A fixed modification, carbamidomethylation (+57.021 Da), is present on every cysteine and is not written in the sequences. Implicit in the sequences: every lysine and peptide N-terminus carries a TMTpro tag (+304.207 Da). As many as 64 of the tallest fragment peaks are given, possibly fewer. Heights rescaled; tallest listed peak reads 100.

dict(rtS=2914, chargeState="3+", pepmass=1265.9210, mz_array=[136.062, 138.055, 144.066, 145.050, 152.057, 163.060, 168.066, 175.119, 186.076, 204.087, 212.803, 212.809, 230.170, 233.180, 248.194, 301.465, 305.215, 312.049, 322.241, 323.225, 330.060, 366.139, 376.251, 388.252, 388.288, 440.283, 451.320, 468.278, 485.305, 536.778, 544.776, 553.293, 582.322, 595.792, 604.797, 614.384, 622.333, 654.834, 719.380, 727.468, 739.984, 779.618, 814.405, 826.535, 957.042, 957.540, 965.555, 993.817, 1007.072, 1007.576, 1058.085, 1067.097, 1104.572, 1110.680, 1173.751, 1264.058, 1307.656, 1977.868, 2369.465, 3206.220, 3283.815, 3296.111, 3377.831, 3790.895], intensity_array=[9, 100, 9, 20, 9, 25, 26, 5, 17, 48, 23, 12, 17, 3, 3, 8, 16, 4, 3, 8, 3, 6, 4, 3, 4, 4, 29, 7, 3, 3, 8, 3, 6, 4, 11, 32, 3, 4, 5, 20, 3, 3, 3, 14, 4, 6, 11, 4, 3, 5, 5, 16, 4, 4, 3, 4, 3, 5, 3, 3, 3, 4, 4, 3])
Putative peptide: YN(HexNAc2Hex9)HTGQVVIYK selected as M+1
Posterior probability: 0.90
Calculated mass: 3793.7311 Da; Explained intensity: 58%; Protein: Integrin alpha-1 (Itga1, Q3V3R4); Location: 458-468; Taxon: Mus musculus; Stretches of unproven order: G5-V7
Assigned peaks: 138.06: oxonium HexNAc fragment | 204.09: oxonium HexNAc | 614.38: y2 | 451.32: y1 | 168.07: oxonium HexNAc-2H2O | 727.47: y3 | 186.08: oxonium HexNAc-H2O | 305.22: whole tag | 1067.10: Y1^2+ | 826.54: y4 | 965.56: Y0^2+ | 144.07: oxonium HexNAc fragment | 468.28: b1 | 366.14: oxonium HexHexNAc | 582.32: b2 | 719.38: b3 | 1104.57: b7 | 1110.68: y7 | 440.28: a1

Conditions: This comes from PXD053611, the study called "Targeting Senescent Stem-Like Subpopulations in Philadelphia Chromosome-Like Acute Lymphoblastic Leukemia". This one is from Mus musculus. Cleaved with trypsin. Fragmentation by HCD; spectra measured on Q Exactive HF.